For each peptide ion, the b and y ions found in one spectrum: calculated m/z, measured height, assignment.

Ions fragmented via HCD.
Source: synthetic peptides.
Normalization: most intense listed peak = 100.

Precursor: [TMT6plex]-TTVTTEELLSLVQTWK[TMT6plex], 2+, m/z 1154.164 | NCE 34
- 331.218 = 46 [b1]
- 376.276 = 100 [y1]
- 432.266 = 54 [b2]
- 531.334 = 77 [b3]
- 562.355 = 69 [y2]
- 632.382 = 38 [b4]
- 663.403 = 77 [y3]
- 733.429 = 31 [b5]
- 791.461 = 85 [y4]
- 862.472 = 46 [b6]
- 890.530 = 54 [y5]
- 991.515 = 69 [b7]
- 1003.614 = 46 [y6]
- 1104.599 = 69 [b8]
- 1203.730 = 46 [y8]
- 1217.683 = 54 [b9]
- 1304.715 = 31 [b10]

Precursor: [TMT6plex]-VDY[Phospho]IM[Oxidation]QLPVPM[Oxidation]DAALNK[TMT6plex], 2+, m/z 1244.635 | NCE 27
- 329.239 = 9 [b1]
- 376.276 = 19 [y1]
- 444.266 = 23 [b2]
- 490.319 = 14 [y2]
- 603.403 = 11 [y3]
- 674.440 = 9 [y4]
- 687.295 = 7 [b3]
- 745.477 = 38 [y5]
- 800.379 = 16 [b4]
- 860.504 = 5 [y6]
- 947.415 = 8 [b5]
- 1075.473 = 19 [b6]
- 1104.592 = 92 [y8]
- 1188.557 = 100 [b7]
- 1203.661 = 25 [y9]
- 1285.610 = 2 [b8]
- 1300.713 = 86 [y10]
- 1384.678 = 63 [b9]
- 1413.797 = 10 [y11]
- 1541.856 = 3 [y12]
- 1688.891 = 4 [y13]
- 1743.794 = 6 [b12]
- 1885.868 = 2 [b14]
- 1998.952 = 2 [b15]

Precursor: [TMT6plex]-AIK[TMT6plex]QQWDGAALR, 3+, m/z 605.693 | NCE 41
- 175.119 = 61 [y1]
- 288.203 = 4 [y2]
- 301.207 = 33 [b1]
- 359.240 = 2 [y3]
- 386.278 = 16 [b3++]
- 414.291 = 17 [b2]
- 430.277 = 3 [y4]
- 450.308 = 15 [b4++]
- 487.299 = 100 [y5]
- 514.337 = 23 [b5++]
- 602.326 = 12 [y6]
- 607.377 = 4 [b6++]
- 664.890 = 31 [b7++]
- 693.401 = 32 [b8++]
- 701.394 = 5 [y10++]
- 728.919 = 24 [b9++]
- 757.936 = 6 [y11++]
- 764.438 = 8 [b10++]
- 771.549 = 1 [b3]
- 788.405 = 12 [y7]
- 820.980 = 6 [b11++]
- 899.608 = 2 [b4]
- 916.464 = 9 [y8]
- 1044.522 = 8 [y9]

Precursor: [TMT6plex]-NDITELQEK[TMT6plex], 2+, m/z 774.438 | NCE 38
- 344.213 = 22 [b1]
- 376.276 = 44 [y1]
- 459.240 = 100 [b2]
- 505.318 = 19 [y2]
- 572.324 = 19 [b3]
- 633.377 = 16 [y3]
- 673.372 = 12 [b4]
- 746.461 = 14 [y4]
- 802.414 = 25 [b5]
- 875.504 = 7 [y5]
- 915.498 = 12 [b6]
- 976.551 = 11 [y6]
- 1043.557 = 8 [b7]
- 1089.635 = 8 [y7]
- 1172.600 = 5 [b8]
- 1204.662 = 3 [y8]

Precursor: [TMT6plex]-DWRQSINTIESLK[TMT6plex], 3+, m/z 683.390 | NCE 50
- 344.192 = 26 [b3++]
- 345.197 = 100 [b1]
- 376.276 = 66 [y1]
- 408.222 = 4 [b4++]
- 451.738 = 11 [b5++]
- 489.360 = 15 [y2]
- 508.280 = 4 [b6++]
- 531.276 = 28 [b2]
- 565.301 = 18 [b7++]
- 576.392 = 19 [y3]
- 615.825 = 8 [b8++]
- 672.367 = 4 [b9++]
- 687.378 = 13 [b3]
- 705.434 = 13 [y4]
- 736.888 = 2 [b10++]
- 815.436 = 2 [b4]
- 818.518 = 2 [y5]
- 902.468 = 2 [b5]
- 1129.595 = 3 [b7]
- 1230.643 = 1 [b8]

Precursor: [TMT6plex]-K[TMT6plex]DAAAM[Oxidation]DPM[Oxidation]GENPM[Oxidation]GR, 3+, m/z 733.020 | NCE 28
- 351.731 = 20 [b2++]
- 422.768 = 6 [b4++]
- 458.287 = 6 [b5++]
- 476.229 = 3 [y4]
- 510.716 = 14 [y9++]
- 531.805 = 9 [b6++]
- 589.318 = 100 [b7++]
- 711.362 = 14 [b9++]
- 804.394 = 6 [b11++]
- 861.416 = 3 [b12++]
- 1020.424 = 17 [y9]

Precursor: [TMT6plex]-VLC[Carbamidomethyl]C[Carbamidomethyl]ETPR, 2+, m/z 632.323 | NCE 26
- 175.119 = 20 [y1]
- 272.172 = 26 [y2]
- 329.239 = 69 [b1]
- 373.219 = 79 [y3]
- 442.323 = 29 [b2]
- 502.262 = 8 [y4]
- 602.353 = 22 [b3]
- 662.293 = 8 [y5]
- 762.384 = 9 [b4]
- 822.323 = 32 [y6]
- 891.427 = 100 [b5]
- 935.407 = 96 [y7]
- 992.474 = 100 [b6]
- 1089.527 = 5 [b7]

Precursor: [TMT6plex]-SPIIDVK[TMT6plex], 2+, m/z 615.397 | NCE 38
- 317.202 = 100 [b1]
- 376.276 = 46 [y1]
- 414.255 = 3 [b2]
- 457.300 = 3 [y6++]
- 475.344 = 97 [y2]
- 527.339 = 23 [b3]
- 590.371 = 36 [y3]
- 640.423 = 14 [b4]
- 703.455 = 25 [y4]
- 755.450 = 46 [b5]
- 816.539 = 4 [y5]
- 854.518 = 6 [b6]
- 913.592 = 38 [y6]